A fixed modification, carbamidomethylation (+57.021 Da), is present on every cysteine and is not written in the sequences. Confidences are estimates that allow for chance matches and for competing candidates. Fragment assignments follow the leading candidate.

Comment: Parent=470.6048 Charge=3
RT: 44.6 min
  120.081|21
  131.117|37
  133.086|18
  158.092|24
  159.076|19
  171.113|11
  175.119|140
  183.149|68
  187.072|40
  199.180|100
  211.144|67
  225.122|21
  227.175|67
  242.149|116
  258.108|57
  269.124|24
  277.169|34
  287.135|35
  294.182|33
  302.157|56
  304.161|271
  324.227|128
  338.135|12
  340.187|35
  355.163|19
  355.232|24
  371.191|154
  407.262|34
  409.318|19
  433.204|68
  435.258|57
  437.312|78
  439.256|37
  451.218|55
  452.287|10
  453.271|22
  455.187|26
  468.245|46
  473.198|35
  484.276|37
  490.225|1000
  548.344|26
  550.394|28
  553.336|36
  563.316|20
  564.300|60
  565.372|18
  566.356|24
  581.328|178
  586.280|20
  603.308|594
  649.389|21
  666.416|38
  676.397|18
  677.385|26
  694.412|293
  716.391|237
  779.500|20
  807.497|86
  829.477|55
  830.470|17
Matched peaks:
  175.12 y_1 +R
  304.16 y_2 +E
  433.20 y_3 +E
  490.23 y_4 +G
  603.31 y_5 +L
  302.16 y_5(2+)
  716.39 y_6 +L
  829.48 y_7 +L
  242.15 b_2 +LQ
  371.19 b_3 +E
  468.25 b_4 +P
  581.33 b_5 +I
  694.41 b_6 +L
  807.50 b_7 +L
  158.09 y_1-NH3
  287.14 y_2-NH3
  473.20 y_4-NH3
  586.28 y_5-NH3
  225.12 b_2-NH3
  451.22 b_4-NH3
  563.32 b_5-H2O
  564.30 b_5-NH3
  676.40 b_6-H2O
  677.39 b_6-NH3
  553.34 a_5
  666.42 a_6
  779.50 a_7
  159.08 GE-CO internal
  171.11 LG internal
  183.15 PI-CO internal
  187.07 GE internal
  199.18 IL-CO internal
  211.14 PI internal
  227.18 IL internal
  258.11 QE internal
  324.23 PIL internal
  340.19 EPI internal
  355.16 QEP internal
  437.31 PILL internal
  453.27 EPIL internal
  550.39 PILLL internal
Assignment: LQEPILLLGEER (0.98)
Mods: none
Molecular formula: C63H108N16O20
Calculated monoisotopic mass: 1408.7926 Da
Share of listed intensity explained: 89%
Bonds covered: 10 of 11
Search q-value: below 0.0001
From protein: Small ribosomal subunit protein uS9 (NEZAVI_LOCUS3008, A0A9P0H215)
Protein's organism: Nezara viridula
Neutral mass: 1408.793 Da
Residues whose order the peaks leave open: L1-Q2

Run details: Sample species: Nezara viridula. The sample: material: salivary glands; sex and stage: mature female; extract: soluble protein extract, trypsin digest. The digest was prepared with trypsin. Mass spectrometer used: Q Exactive Plus.